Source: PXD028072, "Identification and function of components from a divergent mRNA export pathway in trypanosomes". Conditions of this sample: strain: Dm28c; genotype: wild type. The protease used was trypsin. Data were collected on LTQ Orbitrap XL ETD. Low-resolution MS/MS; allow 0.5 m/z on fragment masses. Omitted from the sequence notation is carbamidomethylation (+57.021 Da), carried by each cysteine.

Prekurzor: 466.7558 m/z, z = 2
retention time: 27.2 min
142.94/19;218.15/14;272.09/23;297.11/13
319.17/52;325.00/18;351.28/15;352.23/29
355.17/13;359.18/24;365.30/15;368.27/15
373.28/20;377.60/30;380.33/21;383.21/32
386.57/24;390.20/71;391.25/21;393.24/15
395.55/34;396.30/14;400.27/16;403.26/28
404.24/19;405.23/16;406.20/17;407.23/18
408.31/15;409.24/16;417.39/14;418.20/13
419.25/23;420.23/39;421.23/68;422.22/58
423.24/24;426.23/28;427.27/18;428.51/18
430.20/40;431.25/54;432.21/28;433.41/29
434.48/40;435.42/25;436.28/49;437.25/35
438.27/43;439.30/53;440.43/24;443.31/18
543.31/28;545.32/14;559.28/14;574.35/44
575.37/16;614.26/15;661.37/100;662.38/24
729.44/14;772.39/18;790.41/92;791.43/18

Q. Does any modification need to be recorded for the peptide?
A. None.

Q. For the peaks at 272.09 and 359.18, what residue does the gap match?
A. Gap: 87.09 | Match: serine (S) | Residue mass: 87.03

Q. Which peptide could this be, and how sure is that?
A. AAESLAATAK (confident, 99%)

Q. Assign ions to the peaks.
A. 661.37 y7; 790.41 y8; 390.20 y4; 431.25 y9++; 319.17 y3; 574.35 y6; 543.31 b6; 359.18 b4; 662.38 y7 M+1; 272.09 b3; 391.25 y4 M+1; 142.94 b2; 791.43 y8 M+1; 772.39 y8-H2O; 575.37 y6 M+1; 614.26 b7; 218.15 y2

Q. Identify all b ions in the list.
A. b2, b3, b4, b6 and b7.

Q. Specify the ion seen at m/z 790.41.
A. What appears at m/z 790.41 is y8, namely the last 8 residues (ESLAATAK), charge 1+.